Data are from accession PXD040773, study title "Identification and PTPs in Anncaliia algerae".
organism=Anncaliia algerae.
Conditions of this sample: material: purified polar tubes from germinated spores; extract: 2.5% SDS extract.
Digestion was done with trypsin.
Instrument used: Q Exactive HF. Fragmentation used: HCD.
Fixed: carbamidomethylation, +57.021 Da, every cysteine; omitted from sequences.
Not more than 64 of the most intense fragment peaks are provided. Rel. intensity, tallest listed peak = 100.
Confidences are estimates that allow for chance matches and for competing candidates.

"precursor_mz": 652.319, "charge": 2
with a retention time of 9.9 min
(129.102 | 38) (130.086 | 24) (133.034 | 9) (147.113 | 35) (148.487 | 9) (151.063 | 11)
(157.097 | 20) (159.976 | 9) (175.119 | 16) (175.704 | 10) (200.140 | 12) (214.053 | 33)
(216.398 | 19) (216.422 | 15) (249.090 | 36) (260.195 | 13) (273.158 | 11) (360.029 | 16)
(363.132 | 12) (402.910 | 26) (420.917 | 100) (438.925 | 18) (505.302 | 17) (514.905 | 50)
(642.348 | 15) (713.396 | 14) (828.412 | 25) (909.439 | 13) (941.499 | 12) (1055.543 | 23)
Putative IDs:
  TM(+15.99)NIDAHSSAIK, probability 99%
PTMs: oxidation on M2; Molecular formula: C53H90N16O20S; Calculated mass: 1302.6238 Da; Matched intensity: 40%; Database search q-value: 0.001; Protein: Uncharacterized protein (H312_01062, A0A059F3B1); Taxon: Anncaliia algerae; Observed mass: 1302.623 Da; Residues the ladder does not order: T1-M2, S8-A10
Peak labels: y1-H2O = 129.102, y1-NH3 = 130.086, y1 = 147.113, b2 = 249.090, y2 = 260.195, b3 = 363.132, y5 = 505.302, y6 = 642.348, y7 = 713.396, y8 = 828.412, y9 = 941.499, y10 = 1055.543